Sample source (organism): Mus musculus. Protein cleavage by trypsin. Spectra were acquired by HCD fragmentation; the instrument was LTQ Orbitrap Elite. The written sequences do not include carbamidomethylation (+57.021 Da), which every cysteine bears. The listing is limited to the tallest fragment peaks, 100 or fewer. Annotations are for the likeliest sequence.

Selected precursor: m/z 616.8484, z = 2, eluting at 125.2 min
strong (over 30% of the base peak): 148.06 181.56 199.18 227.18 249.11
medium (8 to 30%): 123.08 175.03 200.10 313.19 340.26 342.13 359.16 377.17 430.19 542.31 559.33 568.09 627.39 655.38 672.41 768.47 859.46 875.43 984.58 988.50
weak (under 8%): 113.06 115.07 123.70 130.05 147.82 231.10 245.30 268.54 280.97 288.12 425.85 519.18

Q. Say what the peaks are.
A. 148.06: y1 +E, 249.11: y2 +T, 377.17: y3 +Q, 227.18: b2 +IL, 340.26: b3 +L, 672.41: b6 +ANF, 984.58: b9 +LAQ, 130.05: y1-H2O, 231.10: y2-H2O, 359.16: y3-H2O, 430.19: y4-H2O, 875.43: y8-H2O, 988.50: y9-H2O, 655.38: b6-NH3, 768.47: b7-NH3, 199.18: a2, 200.10: internal-AQ, 313.19: internal-LAQ

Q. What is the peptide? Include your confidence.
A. ILLANFLAQTE [99%]

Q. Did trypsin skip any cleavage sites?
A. No missed cleavages.

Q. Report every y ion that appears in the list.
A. y1, y2 and y3.

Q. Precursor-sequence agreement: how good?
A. Computed m/z 616.8479, giving +0.8 ppm error.

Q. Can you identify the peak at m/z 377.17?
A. The peak at m/z 377.17 is assigned to y3, which represents the last 3 residues (QTE), charge 1+.